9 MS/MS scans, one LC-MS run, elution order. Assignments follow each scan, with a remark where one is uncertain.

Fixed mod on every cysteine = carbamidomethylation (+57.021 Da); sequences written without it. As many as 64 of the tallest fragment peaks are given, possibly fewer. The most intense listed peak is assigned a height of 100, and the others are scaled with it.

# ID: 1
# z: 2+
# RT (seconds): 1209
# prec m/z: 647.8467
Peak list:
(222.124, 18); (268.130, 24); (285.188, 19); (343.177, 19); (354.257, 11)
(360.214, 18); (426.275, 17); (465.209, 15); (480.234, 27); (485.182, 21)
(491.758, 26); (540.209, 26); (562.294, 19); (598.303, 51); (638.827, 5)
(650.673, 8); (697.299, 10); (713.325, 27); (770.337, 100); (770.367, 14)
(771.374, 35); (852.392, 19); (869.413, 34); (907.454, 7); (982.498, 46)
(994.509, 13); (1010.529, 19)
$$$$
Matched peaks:
- b5, 426.275
- y10²⁺, 491.758
- y6, 598.303
- y7, 713.325
- y8, 770.367
- y9-NH3, 852.392
- y9, 869.413
- y10, 982.498
Leading candidate: AAAVLVGDGAHASR
Match probability: 90%
Not ruled out: none close
Modifications: none
Calculated monoisotopic mass: 1293.6789 Da

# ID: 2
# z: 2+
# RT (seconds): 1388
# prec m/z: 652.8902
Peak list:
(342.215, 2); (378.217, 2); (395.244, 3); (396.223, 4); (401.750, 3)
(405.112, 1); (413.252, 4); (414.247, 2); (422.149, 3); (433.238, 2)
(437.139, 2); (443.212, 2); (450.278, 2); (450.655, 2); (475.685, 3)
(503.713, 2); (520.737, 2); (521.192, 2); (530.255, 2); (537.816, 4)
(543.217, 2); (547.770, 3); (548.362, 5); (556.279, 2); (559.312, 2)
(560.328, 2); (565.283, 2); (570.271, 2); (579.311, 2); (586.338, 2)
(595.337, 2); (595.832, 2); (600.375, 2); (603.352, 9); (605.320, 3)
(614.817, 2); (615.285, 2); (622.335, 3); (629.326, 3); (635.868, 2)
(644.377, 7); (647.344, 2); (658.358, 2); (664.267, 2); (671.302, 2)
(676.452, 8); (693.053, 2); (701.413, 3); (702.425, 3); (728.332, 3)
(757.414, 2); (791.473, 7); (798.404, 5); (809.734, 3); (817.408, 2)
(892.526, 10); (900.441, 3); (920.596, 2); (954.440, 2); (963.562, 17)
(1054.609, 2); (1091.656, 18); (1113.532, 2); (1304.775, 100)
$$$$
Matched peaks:
- b3, 342.215
- b4-H2O, 395.244
- b4-NH3, 396.223
- b4, 413.252
- y9-NH3²⁺, 537.816
- y4, 548.362
- y10²⁺, 603.352
- b6, 629.326
- prec-NH3²⁺, 644.377
- y5, 676.452
- b7, 757.414
- y6, 791.473
- y7, 892.526
- y8, 963.562
- y9, 1091.656
- prec, 1304.775
Leading candidate: VNKATDKFIIR
Match probability: 99%
Not ruled out: none close
Modifications: none
Calculated monoisotopic mass: 1303.7612 Da

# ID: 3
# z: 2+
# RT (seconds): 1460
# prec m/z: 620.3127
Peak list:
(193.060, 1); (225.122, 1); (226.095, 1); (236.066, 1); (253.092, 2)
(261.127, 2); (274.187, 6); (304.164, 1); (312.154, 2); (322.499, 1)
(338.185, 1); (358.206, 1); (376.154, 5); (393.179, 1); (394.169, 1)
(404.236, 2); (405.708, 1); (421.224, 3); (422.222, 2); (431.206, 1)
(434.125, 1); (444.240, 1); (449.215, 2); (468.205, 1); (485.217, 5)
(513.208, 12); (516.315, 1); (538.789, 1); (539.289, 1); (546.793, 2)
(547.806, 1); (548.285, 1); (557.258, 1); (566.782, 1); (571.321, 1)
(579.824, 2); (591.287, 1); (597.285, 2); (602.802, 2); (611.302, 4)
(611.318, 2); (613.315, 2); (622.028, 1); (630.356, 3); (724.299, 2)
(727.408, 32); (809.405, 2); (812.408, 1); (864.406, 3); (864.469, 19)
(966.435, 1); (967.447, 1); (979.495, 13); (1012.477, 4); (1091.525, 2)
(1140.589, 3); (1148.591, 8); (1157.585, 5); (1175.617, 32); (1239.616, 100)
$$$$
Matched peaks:
- b2, 261.127
- y2, 274.187
- b3-CH4SO, 312.154
- b3, 376.154
- b4-CH4SO, 449.215
- a4, 485.217
- b4, 513.208
- y4, 516.315
- y9²⁺, 546.793
- prec-H2O²⁺, 611.302
- y5, 630.356
- y6, 727.408
- y7, 864.469
- b8, 966.435
- b8+i, 967.447
- y8, 979.495
- prec, 1239.616
Leading candidate: M[Oxidation]LDHPNIEVR
Match probability: 99%
Not ruled out: none close
Modifications: oxidation on M1
Calculated monoisotopic mass: 1238.6078 Da

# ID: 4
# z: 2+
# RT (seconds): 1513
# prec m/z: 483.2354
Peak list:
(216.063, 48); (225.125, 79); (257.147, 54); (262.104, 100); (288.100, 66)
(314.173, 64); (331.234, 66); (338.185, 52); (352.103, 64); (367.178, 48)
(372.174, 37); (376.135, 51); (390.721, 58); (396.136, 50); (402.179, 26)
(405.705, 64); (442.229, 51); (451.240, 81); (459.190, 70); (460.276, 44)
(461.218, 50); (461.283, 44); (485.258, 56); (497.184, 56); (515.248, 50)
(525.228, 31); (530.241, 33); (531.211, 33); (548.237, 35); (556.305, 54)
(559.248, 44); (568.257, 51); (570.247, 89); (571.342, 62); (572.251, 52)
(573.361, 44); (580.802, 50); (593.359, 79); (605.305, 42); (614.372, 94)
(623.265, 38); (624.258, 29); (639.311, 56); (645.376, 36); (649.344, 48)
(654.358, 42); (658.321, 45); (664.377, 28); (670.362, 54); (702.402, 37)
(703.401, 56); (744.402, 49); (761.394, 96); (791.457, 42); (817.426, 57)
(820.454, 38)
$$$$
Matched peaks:
- b3-CH4SO, 288.100
- y3, 331.234
- b3, 352.103
- y5, 614.372
- y6, 761.394
Leading candidate: GM[Oxidation]M[Oxidation]PWIAK
Match probability: 50%
Not ruled out: M[Oxidation]DELEAIK as its M+1 isotope (prob. 20%)

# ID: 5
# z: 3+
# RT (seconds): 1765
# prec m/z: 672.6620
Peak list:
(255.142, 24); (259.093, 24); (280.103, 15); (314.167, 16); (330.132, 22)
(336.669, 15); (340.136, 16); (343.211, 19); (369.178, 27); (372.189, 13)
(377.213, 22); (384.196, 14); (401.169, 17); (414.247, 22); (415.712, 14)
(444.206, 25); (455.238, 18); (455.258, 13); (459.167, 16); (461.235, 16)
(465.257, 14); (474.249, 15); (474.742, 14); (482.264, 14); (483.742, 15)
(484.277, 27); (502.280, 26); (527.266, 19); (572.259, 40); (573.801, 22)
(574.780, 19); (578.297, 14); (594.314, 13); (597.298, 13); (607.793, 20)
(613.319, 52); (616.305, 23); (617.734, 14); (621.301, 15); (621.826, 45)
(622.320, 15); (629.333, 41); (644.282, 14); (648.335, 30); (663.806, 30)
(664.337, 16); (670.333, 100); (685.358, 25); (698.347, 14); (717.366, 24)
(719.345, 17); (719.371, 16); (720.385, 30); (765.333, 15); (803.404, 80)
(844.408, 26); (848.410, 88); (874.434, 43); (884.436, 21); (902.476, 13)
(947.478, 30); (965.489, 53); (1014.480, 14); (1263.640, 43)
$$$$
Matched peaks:
- y2-NH3, 255.142
- internal EAE, 330.132
- y3, 343.211
- internal AEAE, 401.169
- y4, 414.247
- b5, 484.277
- b6, 613.319
- y6, 629.333
- y7-H2O, 698.347
- y8, 803.404
- y9, 874.434
- b9, 884.436
Leading candidate: VLAEAEAAEEEASSQSAAPR
Match probability: 90%
Not ruled out: none close
Modifications: none
Calculated monoisotopic mass: 2014.9443 Da

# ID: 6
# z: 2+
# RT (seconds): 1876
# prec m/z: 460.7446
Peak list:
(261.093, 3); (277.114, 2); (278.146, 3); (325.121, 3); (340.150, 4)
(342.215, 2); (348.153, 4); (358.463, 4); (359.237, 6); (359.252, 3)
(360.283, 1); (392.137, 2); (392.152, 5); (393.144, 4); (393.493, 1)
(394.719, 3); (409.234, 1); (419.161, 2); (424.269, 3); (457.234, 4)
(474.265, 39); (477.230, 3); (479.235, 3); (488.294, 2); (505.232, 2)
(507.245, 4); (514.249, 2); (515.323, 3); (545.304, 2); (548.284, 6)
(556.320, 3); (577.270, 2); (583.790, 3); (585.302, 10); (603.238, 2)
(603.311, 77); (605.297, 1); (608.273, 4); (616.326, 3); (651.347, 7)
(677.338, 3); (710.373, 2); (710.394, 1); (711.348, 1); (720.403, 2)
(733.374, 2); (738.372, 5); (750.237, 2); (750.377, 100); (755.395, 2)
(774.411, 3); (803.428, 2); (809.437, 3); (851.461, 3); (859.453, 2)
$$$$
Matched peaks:
- y3-NH3, 342.215
- y3, 359.237
- y4-NH3, 457.234
- y4, 474.265
- internal FEDL, 505.232
- y5-H2O, 585.302
- y5, 603.311
- y6, 750.377
Leading candidate: AVFEDLAR
Match probability: 98%
Not ruled out: none close
Modifications: none
Calculated monoisotopic mass: 919.4763 Da

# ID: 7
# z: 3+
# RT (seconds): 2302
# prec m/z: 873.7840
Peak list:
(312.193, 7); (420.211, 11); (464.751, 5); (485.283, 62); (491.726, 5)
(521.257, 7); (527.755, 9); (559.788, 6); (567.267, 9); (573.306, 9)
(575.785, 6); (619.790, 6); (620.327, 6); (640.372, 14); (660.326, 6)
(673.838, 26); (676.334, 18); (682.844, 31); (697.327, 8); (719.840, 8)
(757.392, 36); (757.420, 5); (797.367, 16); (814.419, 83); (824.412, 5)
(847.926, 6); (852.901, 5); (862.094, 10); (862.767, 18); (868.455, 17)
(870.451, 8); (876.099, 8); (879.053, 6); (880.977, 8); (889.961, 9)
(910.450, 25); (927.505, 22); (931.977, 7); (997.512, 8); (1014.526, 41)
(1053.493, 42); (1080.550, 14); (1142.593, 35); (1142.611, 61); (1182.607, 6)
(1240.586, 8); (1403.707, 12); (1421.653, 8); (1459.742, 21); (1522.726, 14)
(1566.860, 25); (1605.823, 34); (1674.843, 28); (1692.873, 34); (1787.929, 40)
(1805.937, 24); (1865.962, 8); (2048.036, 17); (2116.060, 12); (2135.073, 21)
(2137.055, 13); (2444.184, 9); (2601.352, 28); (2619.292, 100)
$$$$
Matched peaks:
- internal PLT, 312.193
- y4, 485.283
- b9²⁺, 491.726
- b11-NH3²⁺, 567.267
- b11²⁺, 575.785
- internal PLTIQS, 640.372
- b13-H2O²⁺, 673.838
- b13²⁺, 682.844
- y7, 757.392
- b7, 797.367
- y8, 814.419
- y9, 927.505
- b18²⁺, 931.977
- y10-NH3, 997.512
- y10, 1014.526
- b10, 1053.493
- y11, 1142.593
- b14-H2O, 1459.742
- y15, 1566.860
- b15, 1605.823
- b16-H2O, 1674.843
- b16, 1692.873
- b17-H2O, 1787.929
- b17, 1805.937
- b20, 2048.036
- b21, 2135.073
Leading candidate: FAGHPWTQGAPLTIQSLGGQSPVNR
Match probability: 99%
Not ruled out: none close
Modifications: none
Calculated monoisotopic mass: 2618.3354 Da

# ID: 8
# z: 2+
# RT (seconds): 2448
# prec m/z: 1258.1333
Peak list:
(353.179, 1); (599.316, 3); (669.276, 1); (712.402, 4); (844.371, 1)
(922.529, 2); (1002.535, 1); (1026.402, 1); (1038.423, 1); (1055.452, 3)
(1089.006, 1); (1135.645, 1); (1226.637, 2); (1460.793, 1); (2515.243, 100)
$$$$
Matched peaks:
- y5, 599.316
- y6, 712.402
- y8, 922.529
- b10-NH3, 1038.423
- b10, 1055.452
- y11, 1135.645
- y14, 1460.793
- prec, 2515.243
Leading candidate: GPEDNPM[Oxidation]AQVPLDAAAPILPETPR
Match probability: 60%
Not ruled out: none close

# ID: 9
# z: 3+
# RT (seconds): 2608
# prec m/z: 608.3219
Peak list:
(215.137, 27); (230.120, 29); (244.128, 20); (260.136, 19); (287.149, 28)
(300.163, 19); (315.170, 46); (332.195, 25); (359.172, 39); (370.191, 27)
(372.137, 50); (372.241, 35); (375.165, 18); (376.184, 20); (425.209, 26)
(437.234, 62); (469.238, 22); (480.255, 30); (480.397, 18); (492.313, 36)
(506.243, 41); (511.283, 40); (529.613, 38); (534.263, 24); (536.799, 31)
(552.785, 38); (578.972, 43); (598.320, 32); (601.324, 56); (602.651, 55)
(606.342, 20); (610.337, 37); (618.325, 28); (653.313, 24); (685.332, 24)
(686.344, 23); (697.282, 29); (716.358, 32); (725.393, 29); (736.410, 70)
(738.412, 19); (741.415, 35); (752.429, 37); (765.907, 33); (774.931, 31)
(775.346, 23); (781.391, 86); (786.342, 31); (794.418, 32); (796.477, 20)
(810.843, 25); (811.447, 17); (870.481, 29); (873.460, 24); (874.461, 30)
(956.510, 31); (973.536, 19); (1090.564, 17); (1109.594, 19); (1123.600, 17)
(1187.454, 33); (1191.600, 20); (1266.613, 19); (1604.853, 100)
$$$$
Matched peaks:
- y2-NH3, 244.128
- y3-NH3, 315.170
- y3, 332.195
- b4-H2O, 359.172
- y8²⁺, 437.234
- y11-NH3²⁺, 601.324
- prec-NH3³⁺, 602.651
- y7, 736.410
- y14-NH3²⁺, 765.907
- y15-NH3²⁺, 794.418
- y8, 873.460
- y15, 1604.853
Leading candidate: AFGTIDFVVHSVAFANK
Match probability: 90%
Not ruled out: none close
Modifications: none
Calculated monoisotopic mass: 1821.9414 Da

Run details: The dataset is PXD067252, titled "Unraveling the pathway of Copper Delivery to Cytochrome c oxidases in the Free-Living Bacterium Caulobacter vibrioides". Taxonomy: Caulobacter vibrioides NA1000. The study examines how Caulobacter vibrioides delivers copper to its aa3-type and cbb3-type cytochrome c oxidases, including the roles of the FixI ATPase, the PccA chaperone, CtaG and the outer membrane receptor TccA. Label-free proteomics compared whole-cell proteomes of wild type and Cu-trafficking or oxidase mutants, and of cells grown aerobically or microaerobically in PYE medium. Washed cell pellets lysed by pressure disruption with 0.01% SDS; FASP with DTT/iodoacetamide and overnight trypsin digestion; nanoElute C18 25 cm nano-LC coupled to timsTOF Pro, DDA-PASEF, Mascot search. Experimental condition: strain: NA1000; material: whole cells. Protease: trypsin. The mass spectrometer was timsTOF Pro.